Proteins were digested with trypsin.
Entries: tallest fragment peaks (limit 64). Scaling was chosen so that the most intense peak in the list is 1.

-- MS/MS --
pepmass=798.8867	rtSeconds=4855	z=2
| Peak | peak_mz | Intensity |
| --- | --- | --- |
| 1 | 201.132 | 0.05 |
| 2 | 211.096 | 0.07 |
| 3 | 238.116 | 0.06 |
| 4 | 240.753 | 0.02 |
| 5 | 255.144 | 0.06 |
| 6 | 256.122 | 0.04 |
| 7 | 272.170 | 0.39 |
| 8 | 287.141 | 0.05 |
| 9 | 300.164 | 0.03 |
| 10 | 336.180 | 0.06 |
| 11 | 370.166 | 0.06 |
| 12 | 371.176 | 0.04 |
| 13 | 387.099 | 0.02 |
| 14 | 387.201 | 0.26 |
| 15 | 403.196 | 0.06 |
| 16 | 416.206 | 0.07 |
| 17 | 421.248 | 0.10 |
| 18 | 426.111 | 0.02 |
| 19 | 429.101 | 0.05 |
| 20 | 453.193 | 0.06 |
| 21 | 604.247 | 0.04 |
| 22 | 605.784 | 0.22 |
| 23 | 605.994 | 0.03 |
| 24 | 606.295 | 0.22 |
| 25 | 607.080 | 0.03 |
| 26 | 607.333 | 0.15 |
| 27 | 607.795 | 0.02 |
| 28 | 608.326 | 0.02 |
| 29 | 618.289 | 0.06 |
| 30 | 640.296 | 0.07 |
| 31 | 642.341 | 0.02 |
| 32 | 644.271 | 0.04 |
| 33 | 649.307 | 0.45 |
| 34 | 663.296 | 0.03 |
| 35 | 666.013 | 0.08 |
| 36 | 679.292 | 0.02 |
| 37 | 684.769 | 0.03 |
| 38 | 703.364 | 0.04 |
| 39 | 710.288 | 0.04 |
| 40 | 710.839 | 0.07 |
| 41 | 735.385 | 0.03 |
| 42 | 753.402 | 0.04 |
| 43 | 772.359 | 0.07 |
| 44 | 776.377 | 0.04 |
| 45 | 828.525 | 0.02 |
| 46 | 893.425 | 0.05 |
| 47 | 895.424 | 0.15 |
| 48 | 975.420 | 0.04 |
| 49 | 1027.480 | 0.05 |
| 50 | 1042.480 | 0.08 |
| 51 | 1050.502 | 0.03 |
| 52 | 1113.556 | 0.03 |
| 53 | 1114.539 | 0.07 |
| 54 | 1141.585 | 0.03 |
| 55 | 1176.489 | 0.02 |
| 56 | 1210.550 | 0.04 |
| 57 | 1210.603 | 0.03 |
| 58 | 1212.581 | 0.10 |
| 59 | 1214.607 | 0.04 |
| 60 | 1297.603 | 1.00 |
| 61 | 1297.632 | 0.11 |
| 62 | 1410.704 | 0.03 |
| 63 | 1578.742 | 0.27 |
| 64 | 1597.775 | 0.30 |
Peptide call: WISPAFC[Carbamidomethyl]QWFVR
Estimated probability: 99%
Modifications: carbamidomethylation on C7
Chemical formula: C78H105N19O16S
Precursor mass error: -7.4 ppm
Share of listed intensity explained: 52%
Backbone bonds with an ion: 8 of 11
Species: Homo sapiens
Measured neutral mass: 1595.759 Da
Termini: one end was not made by the enzyme
Order not shown by the fragments: P4-A5, F10-R12
Annotation:
ion	m/z
y10+	1297.603
y10++	649.307
a2+	272.170
b3+	387.201
y9++	605.784
y4+	607.333
y6+	895.424
y3+	421.248
y7+	1042.480
y10-H2O++	640.296
internal-SPAF	403.196
internal-PAFC[Carbamidomethyl]Q	604.247
b2+	300.164
y9+	1210.603
y5+	735.385
y11+	1410.704